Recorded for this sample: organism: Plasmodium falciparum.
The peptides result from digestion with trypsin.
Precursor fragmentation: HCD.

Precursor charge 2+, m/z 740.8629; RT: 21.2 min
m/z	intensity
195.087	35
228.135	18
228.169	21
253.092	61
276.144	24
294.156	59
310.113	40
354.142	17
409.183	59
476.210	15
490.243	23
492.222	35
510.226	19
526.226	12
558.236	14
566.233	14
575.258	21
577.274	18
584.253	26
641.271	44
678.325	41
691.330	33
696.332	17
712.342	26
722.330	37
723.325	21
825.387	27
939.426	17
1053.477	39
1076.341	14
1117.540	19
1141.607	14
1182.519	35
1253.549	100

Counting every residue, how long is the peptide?
A total of 13 residues.

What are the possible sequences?
1) VKAENNFTSPMSR 99%

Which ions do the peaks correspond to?
490.243 = y4 | 577.274 = y5 | 678.325 = y6 | 825.387 = y7 | 939.426 = y8 | 1053.477 = y9 | 1182.519 = y10 | 1253.549 = y11 | 691.330 = y12^2 | 228.169 = b2

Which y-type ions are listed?
y4, y5, y6, y7, y8, y9, y10, y11 and y12.

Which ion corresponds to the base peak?
At m/z 1253.549: y11, corresponding to the last 11 residues (AENNFTSPMSR), charge 1+.